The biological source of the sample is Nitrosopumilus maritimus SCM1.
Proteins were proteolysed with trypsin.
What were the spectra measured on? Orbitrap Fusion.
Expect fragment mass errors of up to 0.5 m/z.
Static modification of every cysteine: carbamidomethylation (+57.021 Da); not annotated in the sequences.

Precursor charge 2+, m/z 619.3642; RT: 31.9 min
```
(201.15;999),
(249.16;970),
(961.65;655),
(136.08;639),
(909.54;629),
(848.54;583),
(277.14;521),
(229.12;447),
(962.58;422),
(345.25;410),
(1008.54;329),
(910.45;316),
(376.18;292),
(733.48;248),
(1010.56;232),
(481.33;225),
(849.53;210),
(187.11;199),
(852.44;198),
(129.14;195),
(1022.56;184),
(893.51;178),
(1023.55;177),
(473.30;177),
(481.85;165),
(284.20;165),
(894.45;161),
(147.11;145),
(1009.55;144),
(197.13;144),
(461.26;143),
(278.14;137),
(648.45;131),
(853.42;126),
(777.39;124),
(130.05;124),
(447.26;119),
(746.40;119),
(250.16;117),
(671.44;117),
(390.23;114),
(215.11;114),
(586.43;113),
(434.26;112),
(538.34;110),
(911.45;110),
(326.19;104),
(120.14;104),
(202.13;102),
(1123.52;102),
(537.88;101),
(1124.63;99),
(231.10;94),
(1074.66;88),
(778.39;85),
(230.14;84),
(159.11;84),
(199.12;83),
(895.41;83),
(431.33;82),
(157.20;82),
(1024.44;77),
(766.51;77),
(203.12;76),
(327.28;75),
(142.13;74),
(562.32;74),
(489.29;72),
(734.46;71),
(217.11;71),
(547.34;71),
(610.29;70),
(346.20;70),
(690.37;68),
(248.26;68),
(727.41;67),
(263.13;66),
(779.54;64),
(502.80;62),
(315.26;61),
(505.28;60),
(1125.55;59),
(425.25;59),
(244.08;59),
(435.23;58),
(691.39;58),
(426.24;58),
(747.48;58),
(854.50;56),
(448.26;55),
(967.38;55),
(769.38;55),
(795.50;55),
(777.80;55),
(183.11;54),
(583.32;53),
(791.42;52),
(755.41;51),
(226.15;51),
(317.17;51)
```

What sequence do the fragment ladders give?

The precursor, m/z 619.3642 with charge state 2+, has neutral mass 1236.714 Da.

From a start of water plus a proton (19.018), the y ions read from the C-terminal end:
y1 147.11: +128.09 = K/Q
y2 248.26: +101.15 = T
y3 345.25: +96.99 = P
y4 473.30: +128.05 = K/Q
y5 586.43: +113.13 = L/I
y6 733.48: +147.05 = F
y7 848.54: +115.06 = D
y8 961.65: +113.11 = L/I
y9 1074.66: +113.01 = L/I
Interval from the last y ion to the full peptide (MH+): 163.06 = Y

b ions in order from the N-terminus, measured from a proton (1.007):
b2 277.14: +276.13 = a gap, perhaps E + F, or E + M(+15.99), or L/I + Y
b3 390.23: +113.09 = L/I
b4 505.28: +115.05 = D
b? 893.51: +388.23 = a gap, not read here
Last b -> MH+ - H2O (whole peptide): 326.20 = tentatively Y + Y

Spectrum assigned to YLIDFIKPTK (calc. 1236.712 Da). Note that the steps do not separate L from I or K from Q.

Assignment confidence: secure, 99%
Fragment assignments: 147.11 is y1 +K; 248.26 is y2 +T; 345.25 is y3 +P; 473.30 is y4 +K; 586.43 is y5 +I; 733.48 is y6 +F; 848.54 is y7 +D; 961.65 is y8 +I; 481.33 is y8^2+; 1074.66 is y9 +L; 277.14 is b2 +YL; 390.23 is b3 +I; 505.28 is b4 +D; 893.51 is b7 +FIK; 129.14 is y1-H2O; 249.16 is a2; 120.14 is F immonium; 734.46 is y6 M+1; 849.53 is y7 M+1; 962.58 is y8 M+1